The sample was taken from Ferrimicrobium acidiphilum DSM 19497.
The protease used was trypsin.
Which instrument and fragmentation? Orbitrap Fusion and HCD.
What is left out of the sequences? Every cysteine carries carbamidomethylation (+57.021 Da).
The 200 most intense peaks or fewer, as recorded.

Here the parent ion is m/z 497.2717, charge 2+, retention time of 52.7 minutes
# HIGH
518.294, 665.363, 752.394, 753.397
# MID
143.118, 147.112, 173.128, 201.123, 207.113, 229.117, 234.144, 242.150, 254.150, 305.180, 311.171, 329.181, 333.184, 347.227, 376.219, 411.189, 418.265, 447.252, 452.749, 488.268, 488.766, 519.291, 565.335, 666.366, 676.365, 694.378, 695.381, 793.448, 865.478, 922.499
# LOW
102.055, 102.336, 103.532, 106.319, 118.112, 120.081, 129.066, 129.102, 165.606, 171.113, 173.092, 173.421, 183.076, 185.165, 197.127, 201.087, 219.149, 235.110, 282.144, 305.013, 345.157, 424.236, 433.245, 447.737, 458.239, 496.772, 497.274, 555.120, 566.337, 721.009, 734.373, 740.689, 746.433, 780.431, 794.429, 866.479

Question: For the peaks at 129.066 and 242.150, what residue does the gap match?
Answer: The peaks are 113.084 apart, matching leucine or isoleucine (L/I) with residue mass 113.084.

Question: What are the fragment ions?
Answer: y1 +K 147.112 | y2 +S 234.144 | y3 +A 305.180 | y4 +A 376.219 | y5 +A 447.252 | y6 +A 518.294 | y7 +F 665.363 | y7++ 333.184 | y8 +S 752.394 | y9 +L 865.478 | y9++ 433.245 | y10 +G 922.499 | b2 +AG 129.066 | b3 +L 242.150 | b4 +S 329.181 | y1-H2O 129.102 | y8-H2O 734.373 | y9-H2O++ 424.236 | y10-H2O++ 452.749 | b4-H2O 311.171 | b5-H2O 458.239 | precursor-H2O++ 488.268 | precursor++ 497.274 | internal GL-CO 143.118 | internal GL 171.113 | internal LS-CO 173.128 | internal LS 201.123 | internal SF-CO 207.113 | internal SF 235.110 | immonium F 120.081 | precursor-H2O++ isotope 488.766 | y7 isotope 666.366 | y8 isotope 753.397 | y9 isotope 866.479

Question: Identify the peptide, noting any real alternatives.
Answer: AGLSFAAAASK - secure, 99%

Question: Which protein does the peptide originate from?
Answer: Foldase protein PrsA (prsA, A0A0D8FUV8), residues 193 to 203.

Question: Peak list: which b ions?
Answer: b2, b3 and b4.

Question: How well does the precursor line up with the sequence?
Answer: Calc. m/z 497.2718, error -0.2 ppm.